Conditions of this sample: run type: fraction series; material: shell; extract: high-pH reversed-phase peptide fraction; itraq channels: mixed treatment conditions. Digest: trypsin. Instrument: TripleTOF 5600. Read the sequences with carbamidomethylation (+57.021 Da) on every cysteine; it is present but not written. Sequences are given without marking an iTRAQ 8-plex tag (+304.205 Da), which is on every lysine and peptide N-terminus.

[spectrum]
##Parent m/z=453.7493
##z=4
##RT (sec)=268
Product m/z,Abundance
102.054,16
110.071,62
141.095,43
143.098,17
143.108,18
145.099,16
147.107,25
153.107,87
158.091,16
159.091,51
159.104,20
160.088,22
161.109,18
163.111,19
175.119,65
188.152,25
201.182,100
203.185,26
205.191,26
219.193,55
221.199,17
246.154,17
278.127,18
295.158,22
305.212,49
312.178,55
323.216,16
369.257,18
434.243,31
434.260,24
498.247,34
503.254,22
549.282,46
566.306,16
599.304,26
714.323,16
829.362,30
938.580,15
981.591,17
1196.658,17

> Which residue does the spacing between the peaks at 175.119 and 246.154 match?
The residue matching the gap of 71.035 is alanine (A), residue mass 71.037.

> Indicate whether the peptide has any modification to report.
No, there is none to report.

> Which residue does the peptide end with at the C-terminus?
Arginine [R].

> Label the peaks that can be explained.
102.054 imm E
158.091 y_1-NH3
175.119 y_1
246.154 y_2
305.212 cleaved tag
369.257 b_1 2+
503.254 y_4
938.580 b_3
1196.658 b_5

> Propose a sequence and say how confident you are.
KSNEELQEAR
Conf.: 99%

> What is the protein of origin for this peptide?
XS domain-containing protein (Ahy_A03g011363, A0A445DQL1), residues 474 to 483.

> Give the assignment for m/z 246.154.
m/z: 246.154 | Ion: y_2 | Description: the last 2 residues (AR), charge 1+

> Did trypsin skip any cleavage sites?
Cleavage did not occur after K1; the total is 1.